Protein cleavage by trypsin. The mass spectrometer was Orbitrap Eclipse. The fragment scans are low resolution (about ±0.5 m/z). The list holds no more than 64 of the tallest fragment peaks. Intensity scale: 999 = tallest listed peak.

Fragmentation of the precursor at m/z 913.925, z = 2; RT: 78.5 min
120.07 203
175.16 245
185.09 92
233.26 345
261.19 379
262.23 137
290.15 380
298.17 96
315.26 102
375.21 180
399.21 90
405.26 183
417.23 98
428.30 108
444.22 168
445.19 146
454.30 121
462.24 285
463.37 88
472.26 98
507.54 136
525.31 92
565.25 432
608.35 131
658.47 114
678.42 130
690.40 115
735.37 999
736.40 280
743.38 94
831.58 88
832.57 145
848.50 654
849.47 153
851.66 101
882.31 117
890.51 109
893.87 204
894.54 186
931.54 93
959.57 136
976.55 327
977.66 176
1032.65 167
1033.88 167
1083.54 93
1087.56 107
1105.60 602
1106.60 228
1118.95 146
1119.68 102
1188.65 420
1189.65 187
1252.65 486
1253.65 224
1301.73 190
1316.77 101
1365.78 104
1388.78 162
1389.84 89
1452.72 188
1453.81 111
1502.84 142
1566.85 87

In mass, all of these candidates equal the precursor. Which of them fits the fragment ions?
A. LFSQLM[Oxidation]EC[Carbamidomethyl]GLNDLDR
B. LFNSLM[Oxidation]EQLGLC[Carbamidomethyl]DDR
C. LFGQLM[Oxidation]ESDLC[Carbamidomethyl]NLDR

Option B.

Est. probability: 99%
Peaks accounted for: 120.07 = imm. F | 175.16 = y1 | 233.26 = a2 | 261.19 = b2 | 290.15 = y2 | 375.21 = b3 | 405.26 = y3 | 444.22 = b4-18 | 462.24 = b4 | 463.37 = b4 isotope | 565.25 = y4 | 678.42 = y5 | 735.37 = y6 | 736.40 = y6 isotope | 848.50 = y7 | 849.47 = y7 isotope | 976.55 = y8 | 977.66 = y8 isotope | 1087.56 = y9-18 | 1105.60 = y9 | 1106.60 = y9 isotope | 1252.65 = y10 | 1253.65 = y10 isotope | 1365.78 = y11 | 1452.72 = y12 | 1453.81 = y12 isotope | 1566.85 = y13